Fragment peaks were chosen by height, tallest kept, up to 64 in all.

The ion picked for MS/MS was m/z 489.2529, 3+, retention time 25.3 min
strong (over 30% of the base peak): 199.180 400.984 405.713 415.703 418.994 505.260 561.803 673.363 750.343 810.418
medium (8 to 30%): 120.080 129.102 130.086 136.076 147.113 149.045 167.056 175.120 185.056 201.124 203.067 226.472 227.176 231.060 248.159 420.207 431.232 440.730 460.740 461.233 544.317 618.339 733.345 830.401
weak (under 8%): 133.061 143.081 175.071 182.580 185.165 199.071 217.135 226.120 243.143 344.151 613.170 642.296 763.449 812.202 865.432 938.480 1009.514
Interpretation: DDLLAQHELQQR
Confidence in the match: secure
Mods: none; Chemical formula: C61H100N20O22; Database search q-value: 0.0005; Observed mass: 1464.737 Da; Residues the ladder does not order: none
Matched peaks: 175.120 -> y1 +R | 431.232 -> y3 +QQ | 544.317 -> y4 +L | 673.363 -> y5 +E | 810.418 -> y6 +H | 405.713 -> y6++ | 938.480 -> y7 +Q | 1009.514 -> y8 +A | 505.260 -> y8++ | 561.803 -> y9++ +L | 618.339 -> y10++ +L | 231.060 -> b2 +DD | 460.740 -> y7-H2O++ | 461.233 -> y7-NH3++ | 203.067 -> a2

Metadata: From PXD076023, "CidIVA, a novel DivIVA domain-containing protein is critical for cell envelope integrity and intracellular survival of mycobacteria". Experimental condition: organism: Mycobacterium smegmatis; material: cell lysate immunoprecipitate; treatment: anti-FLAG pull-down; time: 12 h growth. The peptides come from proteins digested with trypsin. The measurements used orbitrap as the mass spectrometer and HCD for fragmentation.